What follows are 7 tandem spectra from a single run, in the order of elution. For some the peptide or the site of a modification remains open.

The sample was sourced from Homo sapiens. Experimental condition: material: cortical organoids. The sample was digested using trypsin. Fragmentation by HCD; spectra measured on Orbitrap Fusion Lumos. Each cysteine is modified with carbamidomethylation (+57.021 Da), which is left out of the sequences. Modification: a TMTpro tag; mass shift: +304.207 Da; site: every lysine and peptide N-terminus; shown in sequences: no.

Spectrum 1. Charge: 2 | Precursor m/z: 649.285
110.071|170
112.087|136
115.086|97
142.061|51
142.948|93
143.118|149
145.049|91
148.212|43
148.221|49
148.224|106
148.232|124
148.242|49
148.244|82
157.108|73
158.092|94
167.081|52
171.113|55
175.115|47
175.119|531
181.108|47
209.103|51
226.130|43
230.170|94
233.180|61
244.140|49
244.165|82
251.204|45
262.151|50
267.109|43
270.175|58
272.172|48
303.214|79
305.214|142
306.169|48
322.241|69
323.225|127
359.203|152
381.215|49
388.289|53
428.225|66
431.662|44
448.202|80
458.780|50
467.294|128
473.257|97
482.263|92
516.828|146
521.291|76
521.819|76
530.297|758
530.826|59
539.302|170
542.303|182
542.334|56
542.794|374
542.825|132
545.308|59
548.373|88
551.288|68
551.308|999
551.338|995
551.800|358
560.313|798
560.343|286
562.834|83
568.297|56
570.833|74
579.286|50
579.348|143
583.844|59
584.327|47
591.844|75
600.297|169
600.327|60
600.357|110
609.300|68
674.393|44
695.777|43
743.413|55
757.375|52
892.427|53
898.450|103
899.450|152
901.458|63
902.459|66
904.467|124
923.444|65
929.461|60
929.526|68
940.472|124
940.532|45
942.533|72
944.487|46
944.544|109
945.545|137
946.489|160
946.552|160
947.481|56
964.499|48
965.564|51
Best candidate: S[+79.9663]GSRS[+79.9663]PSR (prob. 0.50) / SGS[+79.9663]RS[+79.9663]PSR (prob. 0.30) / other (prob. 0.20)
The fragments leave the site open.
Peak labels (first sequence): 175.119 -> y1, 600.297 -> precursor-H3PO4++, 359.203 -> y3, 305.214 -> intact tag, 112.087 -> Imm-R-NH3, 158.092 -> y1-NH3, 157.108 -> y1-H2O, 428.225 -> y4-H3PO4, 262.151 -> y2, 244.140 -> y2-H2O, 584.327 -> y5-H3PO4, 674.393 -> b4-H3PO4

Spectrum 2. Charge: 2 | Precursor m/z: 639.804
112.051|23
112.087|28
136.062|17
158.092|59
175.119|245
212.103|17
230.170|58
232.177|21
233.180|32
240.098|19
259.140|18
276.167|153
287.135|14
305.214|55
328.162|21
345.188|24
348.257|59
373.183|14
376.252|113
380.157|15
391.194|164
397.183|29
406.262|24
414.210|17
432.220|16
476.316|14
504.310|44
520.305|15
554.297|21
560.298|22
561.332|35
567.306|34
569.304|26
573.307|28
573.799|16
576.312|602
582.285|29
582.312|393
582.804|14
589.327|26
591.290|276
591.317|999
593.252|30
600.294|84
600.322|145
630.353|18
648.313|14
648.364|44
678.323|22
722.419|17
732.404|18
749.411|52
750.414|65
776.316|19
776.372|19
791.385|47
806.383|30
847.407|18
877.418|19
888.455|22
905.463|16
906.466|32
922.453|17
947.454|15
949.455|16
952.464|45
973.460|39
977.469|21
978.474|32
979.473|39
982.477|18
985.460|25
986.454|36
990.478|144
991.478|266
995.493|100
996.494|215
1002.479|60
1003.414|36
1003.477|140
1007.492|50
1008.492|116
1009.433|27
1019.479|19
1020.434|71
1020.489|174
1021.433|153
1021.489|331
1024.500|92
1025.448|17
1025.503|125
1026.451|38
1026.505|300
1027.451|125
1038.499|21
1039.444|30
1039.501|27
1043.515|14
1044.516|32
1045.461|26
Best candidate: AQGSTSS[+79.9663]TR (prob. 0.75) / AQGSTS[+79.9663]STR (prob. 0.15)
The fragments leave the site open.
Protein's organism: Homo sapiens
Peak labels (first sequence): 175.119 -> y1, 276.167 -> y2, 376.252 -> b1, 158.092 -> y1-NH3, 348.257 -> a1, 305.214 -> intact tag, 749.411 -> b5, 648.364 -> b4, 504.310 -> b2, 561.332 -> b3, 112.087 -> Imm-R-NH3, 345.188 -> y3-H3PO4, 630.353 -> b4-H2O, 259.140 -> y2-NH3, 905.463 -> b7-H3PO4, 432.220 -> y4-H3PO4, 476.316 -> a2

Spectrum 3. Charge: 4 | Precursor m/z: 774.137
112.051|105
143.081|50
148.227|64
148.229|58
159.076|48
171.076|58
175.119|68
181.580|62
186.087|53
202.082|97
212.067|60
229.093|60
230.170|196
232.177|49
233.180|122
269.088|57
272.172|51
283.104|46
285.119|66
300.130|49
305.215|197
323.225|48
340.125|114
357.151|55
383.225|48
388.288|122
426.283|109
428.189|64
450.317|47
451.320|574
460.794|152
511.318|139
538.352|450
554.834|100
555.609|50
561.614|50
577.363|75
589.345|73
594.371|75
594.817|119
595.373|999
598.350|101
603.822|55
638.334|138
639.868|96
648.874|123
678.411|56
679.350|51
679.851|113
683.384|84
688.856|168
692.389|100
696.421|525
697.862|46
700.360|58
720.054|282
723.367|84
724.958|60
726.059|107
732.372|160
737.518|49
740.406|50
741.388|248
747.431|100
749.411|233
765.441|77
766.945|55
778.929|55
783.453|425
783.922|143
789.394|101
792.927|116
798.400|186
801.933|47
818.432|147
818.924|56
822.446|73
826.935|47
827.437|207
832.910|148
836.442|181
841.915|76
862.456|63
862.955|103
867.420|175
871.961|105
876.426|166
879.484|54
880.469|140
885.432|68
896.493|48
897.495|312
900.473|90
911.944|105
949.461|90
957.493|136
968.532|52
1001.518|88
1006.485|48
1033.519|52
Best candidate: KNS[+79.9663]TSSTSNSSAGNNANSTGSK (prob. 0.95)
Protein's organism: Homo sapiens
Peak labels: 595.373 -> y3, 451.320 -> y1, 696.421 -> y4, 538.352 -> y2, 783.453 -> y5, 897.495 -> y6, 749.411 -> b9-H3PO4++, 305.215 -> intact tag, 798.400 -> b9++, 836.442 -> b11-H3PO4++, 688.856 -> b7-H2O++, 876.426 -> b11-H2O++, 732.372 -> b8-H2O++, 460.794 -> b3-H3PO4++, 832.910 -> b10-H2O++, 880.469 -> y6-NH3, 511.318 -> b4-H3PO4++, 638.334 -> b6-H2O++, 957.493 -> b14-H3PO4++, 648.874 -> b7-H3PO4++, 594.817 -> b5-H2O++, 792.927 -> b10-H3PO4++, 426.283 -> b2++, 871.961 -> b12-H3PO4++, 911.944 -> b12-H2O++, 789.394 -> b9-H2O++, 598.350 -> b6-H3PO4++, 554.834 -> b5-H3PO4++, 692.389 -> b8-H3PO4++, 202.082 -> internal-SN, 949.461 -> b13++, 900.473 -> b13-H3PO4++, 765.441 -> y5-H2O, 841.915 -> b10++, 577.363 -> y3-H2O, 885.432 -> b11++, 229.093 -> internal-NN, 678.411 -> y4-H2O, 357.151 -> internal-AGNN, 603.822 -> b5++, 879.484 -> y6-H2O, 186.087 -> internal-NA, 968.532 -> y7, 300.130 -> internal-NNA, 737.518 -> b1, 383.225 -> y5-H2O++, 159.076 -> internal-SA, 1006.485 -> b14++, 697.862 -> b7++

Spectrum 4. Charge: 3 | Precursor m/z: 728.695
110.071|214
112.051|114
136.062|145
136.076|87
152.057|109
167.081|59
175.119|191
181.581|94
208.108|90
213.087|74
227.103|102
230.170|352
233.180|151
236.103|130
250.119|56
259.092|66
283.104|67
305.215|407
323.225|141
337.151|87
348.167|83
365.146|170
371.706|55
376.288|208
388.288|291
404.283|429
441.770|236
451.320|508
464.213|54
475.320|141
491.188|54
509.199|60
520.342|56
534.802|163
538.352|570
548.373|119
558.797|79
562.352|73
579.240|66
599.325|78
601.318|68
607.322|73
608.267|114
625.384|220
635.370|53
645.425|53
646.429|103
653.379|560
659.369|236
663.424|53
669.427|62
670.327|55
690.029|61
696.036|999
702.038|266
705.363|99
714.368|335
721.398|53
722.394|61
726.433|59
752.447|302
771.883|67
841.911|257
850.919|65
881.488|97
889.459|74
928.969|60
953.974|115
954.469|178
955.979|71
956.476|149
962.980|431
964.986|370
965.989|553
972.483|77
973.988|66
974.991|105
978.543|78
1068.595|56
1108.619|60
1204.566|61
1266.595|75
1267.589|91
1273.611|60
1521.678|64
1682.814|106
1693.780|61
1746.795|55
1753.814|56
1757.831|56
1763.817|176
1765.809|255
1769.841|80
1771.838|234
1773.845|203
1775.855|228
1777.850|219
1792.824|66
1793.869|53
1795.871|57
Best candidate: VAS[+79.9663]DTEEADRTSSK (prob. 0.55) / VASDT[+79.9663]EEADRTSSK (prob. 0.40)
The fragments leave the site open.
Protein's organism: Homo sapiens
Peak labels (first sequence): 696.036 -> precursor-H3PO4+++, 538.352 -> y2, 451.320 -> y1, 404.283 -> b1, 305.215 -> intact tag, 714.368 -> y10++, 841.911 -> y13-H3PO4++, 441.770 -> y5++, 659.369 -> b4-H3PO4, 625.384 -> y3, 376.288 -> a1, 534.802 -> y7++, 475.320 -> b2, 1682.814 -> y13-H3PO4, 705.363 -> y10-H2O++, 599.325 -> y8++, 889.459 -> b6-H3PO4, 771.883 -> y11++, 1204.566 -> b9-H3PO4, 726.433 -> y4, 520.342 -> y2-H2O, 1068.595 -> y7

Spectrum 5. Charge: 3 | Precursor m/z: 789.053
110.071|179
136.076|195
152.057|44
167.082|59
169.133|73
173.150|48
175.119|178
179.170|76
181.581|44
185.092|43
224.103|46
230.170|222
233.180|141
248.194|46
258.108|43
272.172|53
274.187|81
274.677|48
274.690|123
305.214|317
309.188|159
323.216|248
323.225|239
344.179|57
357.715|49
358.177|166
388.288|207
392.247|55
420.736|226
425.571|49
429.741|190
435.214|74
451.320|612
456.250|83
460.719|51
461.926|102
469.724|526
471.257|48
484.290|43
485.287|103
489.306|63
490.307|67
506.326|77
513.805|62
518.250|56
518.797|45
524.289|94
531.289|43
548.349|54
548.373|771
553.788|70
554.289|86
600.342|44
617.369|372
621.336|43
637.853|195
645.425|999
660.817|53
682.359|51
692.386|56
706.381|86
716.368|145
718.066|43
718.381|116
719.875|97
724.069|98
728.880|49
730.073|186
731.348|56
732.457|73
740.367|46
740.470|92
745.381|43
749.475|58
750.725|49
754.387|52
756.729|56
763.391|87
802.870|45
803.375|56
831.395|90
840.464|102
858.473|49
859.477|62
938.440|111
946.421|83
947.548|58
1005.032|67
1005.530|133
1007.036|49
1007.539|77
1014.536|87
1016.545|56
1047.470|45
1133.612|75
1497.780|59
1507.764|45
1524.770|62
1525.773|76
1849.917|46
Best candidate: SRS[+79.9663]PGS[+79.9663]PVGEGTGSPPK (prob. 0.99)
Protein's organism: Homo sapiens
Peak labels: 645.425 -> y3, 548.373 -> y2, 451.320 -> y1, 469.724 -> b6-H3PO4++, 617.369 -> b3-H3PO4, 305.214 -> intact tag, 323.216 -> y3++, 358.177 -> b3++, 309.188 -> b3-H3PO4++, 274.690 -> y2++, 938.440 -> b6-H3PO4, 1133.612 -> y9, 435.214 -> b5++, 732.457 -> y4, 167.082 -> internal-SP-H2O, 947.548 -> y7, 518.250 -> b7-H3PO4++, 392.247 -> b1, 548.349 -> b2, 660.817 -> b10-H3PO4++, 357.715 -> b4-H3PO4++, 274.677 -> b2++, 185.092 -> internal-SP

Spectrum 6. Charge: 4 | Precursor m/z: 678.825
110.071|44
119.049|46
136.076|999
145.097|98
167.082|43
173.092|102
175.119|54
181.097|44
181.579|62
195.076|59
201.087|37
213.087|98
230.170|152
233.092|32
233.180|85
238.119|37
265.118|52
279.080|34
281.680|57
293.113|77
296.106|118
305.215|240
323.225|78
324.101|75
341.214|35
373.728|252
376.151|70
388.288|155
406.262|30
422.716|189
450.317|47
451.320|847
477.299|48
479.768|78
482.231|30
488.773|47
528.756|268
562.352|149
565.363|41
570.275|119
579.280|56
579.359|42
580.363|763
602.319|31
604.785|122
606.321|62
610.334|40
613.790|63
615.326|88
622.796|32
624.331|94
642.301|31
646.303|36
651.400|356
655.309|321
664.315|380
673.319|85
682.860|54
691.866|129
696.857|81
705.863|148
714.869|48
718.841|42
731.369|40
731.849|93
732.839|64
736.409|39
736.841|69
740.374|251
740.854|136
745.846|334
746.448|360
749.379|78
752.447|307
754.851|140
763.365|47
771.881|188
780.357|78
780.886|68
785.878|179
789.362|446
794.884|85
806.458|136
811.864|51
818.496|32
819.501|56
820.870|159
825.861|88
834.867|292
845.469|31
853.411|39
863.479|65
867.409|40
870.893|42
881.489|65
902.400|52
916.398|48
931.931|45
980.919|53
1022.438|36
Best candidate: TTRT[+79.9663]PDTSTYCYETAEK (prob. 0.70) / TT[+79.9663]RTPDTSTYCYETAEK (prob. 0.20) / T[+79.9663]TRTPDTSTYCYETAEK (prob. 0.05)
The fragments leave the site open.
Protein's organism: Homo sapiens
Peak labels (first sequence): 136.076 -> Imm-Y, 451.320 -> y1, 580.363 -> y2, 664.315 -> b9-H2O++, 746.448 -> b4-H3PO4, 651.400 -> y3, 745.846 -> b10-H2O++, 752.447 -> y4, 834.867 -> b11++, 528.756 -> b6++, 373.728 -> b4-H3PO4++, 305.215 -> intact tag, 422.716 -> b4++, 785.878 -> b11-H3PO4++, 562.352 -> y2-H2O, 705.863 -> b10-H3PO4++, 754.851 -> b10++, 570.275 -> b7-H2O++, 296.106 -> internal-YC-CO, 173.092 -> internal-TA, 145.097 -> internal-TA-CO, 213.087 -> internal-PD, 624.331 -> b9-H3PO4++, 825.861 -> b11-H2O++, 673.319 -> b9++, 479.768 -> b6-H3PO4++, 293.113 -> internal-YE, 324.101 -> internal-YC, 881.489 -> y5, 863.479 -> y5-H2O, 613.790 -> b8-H2O++, 281.680 -> y2-H2O++, 579.280 -> b7++, 980.919 -> b13++, 265.118 -> internal-TY, 916.398 -> b12++, 931.931 -> b13-H3PO4++, 867.409 -> b12-H3PO4++, 201.087 -> internal-AE, 1022.438 -> b14-H2O++, 622.796 -> b8++, 406.262 -> b1

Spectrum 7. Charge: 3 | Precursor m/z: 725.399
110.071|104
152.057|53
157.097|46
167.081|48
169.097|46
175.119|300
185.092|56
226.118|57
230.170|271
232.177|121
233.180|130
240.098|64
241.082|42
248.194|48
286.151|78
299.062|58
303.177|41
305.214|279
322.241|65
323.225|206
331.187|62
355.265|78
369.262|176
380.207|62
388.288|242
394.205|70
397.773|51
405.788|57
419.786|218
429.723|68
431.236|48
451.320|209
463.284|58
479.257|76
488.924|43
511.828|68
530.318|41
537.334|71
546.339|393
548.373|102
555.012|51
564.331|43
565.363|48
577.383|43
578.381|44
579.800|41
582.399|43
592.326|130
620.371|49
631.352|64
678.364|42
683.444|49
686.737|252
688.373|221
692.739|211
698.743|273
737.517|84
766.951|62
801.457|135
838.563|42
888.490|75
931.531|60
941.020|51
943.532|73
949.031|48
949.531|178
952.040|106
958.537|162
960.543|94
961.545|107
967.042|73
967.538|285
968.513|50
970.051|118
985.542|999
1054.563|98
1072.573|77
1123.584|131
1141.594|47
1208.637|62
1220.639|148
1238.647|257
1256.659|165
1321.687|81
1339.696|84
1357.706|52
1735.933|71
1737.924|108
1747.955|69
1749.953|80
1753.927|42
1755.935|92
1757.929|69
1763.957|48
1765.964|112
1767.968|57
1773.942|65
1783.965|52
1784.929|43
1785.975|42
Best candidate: KTPSS[+79.9663]PSLGSLQQR (prob. 0.98)
Protein's organism: Homo sapiens
Peak labels: 985.542 -> y9, 546.339 -> b5-H3PO4++, 175.119 -> y1, 967.538 -> y9-H2O, 305.214 -> intact tag, 1238.647 -> y12-H3PO4, 688.373 -> y6, 419.786 -> b2++, 692.739 -> precursor-H3PO4+++, 369.262 -> b1++, 801.457 -> y7, 1054.563 -> y10-H3PO4, 737.517 -> b1, 1339.696 -> y13-H3PO4, 286.151 -> y2-NH3, 888.490 -> y8, 511.828 -> b4++, 631.352 -> y5, 766.951 -> b10-H3PO4++, 968.513 -> y9-NH3, 431.236 -> y3, 1141.594 -> y11-H3PO4, 838.563 -> b2, 678.364 -> b7-H2O++, 303.177 -> y2